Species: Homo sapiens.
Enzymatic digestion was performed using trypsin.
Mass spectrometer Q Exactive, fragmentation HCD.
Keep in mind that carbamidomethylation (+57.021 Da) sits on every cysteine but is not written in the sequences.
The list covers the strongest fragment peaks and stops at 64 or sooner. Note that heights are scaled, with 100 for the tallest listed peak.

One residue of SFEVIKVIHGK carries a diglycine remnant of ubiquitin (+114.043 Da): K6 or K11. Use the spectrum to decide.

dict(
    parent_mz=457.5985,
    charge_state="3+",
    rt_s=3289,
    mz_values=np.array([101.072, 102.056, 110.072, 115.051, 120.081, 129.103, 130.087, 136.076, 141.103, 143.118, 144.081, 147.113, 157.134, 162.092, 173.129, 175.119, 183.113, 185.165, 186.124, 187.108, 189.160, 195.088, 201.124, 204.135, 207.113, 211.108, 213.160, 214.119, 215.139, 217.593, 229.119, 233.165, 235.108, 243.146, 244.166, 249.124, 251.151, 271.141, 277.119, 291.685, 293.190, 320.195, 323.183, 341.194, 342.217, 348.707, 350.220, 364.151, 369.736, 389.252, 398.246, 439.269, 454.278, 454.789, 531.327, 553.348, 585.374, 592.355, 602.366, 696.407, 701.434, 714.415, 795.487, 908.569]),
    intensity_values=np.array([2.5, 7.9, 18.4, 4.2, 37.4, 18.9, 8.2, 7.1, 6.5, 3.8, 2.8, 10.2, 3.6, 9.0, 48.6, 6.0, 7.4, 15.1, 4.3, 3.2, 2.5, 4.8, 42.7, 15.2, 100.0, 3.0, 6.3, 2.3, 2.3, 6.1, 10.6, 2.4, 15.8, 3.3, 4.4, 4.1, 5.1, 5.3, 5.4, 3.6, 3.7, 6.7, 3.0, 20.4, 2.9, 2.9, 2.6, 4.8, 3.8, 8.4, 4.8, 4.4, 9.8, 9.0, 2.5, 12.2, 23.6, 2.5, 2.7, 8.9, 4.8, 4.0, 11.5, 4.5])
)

y2 at 204.135, y3 at 341.194 and y5 at 553.348 can be matched with the modification on K6, but not with it on K11. K6 is the modified position, so the peptide reads SFEVIK[+114.0429]VIHGK.

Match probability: 99%
Fragment annotation: y1 +K (147.11), y2 +G (204.14), y3 +H (341.19), y4 +I (454.28), y5 +V (553.35), y6 +K[+114.0429] (795.49), y6++ (398.25), y7 +I (908.57), y7++ (454.79), b2 +SF (235.11), b3 +E (364.15), y1-H2O (129.10), y1-NH3 (130.09), y2-H2O (186.12), y2-NH3 (187.11), y3-H2O (323.18), a2 (207.11), VI-CO internal (185.17), HG internal (195.09), EV-CO internal (201.12), EV-H2O internal (211.11), VI internal (213.16), EV internal (229.12), FE-CO internal (249.12), IH internal (251.15), FE internal (277.12), K[+114.0429]V internal (342.22), VIH internal (350.22), K[+114.0429]VIH internal (592.36), immonium E (102.06), immonium H (110.07), immonium F (120.08)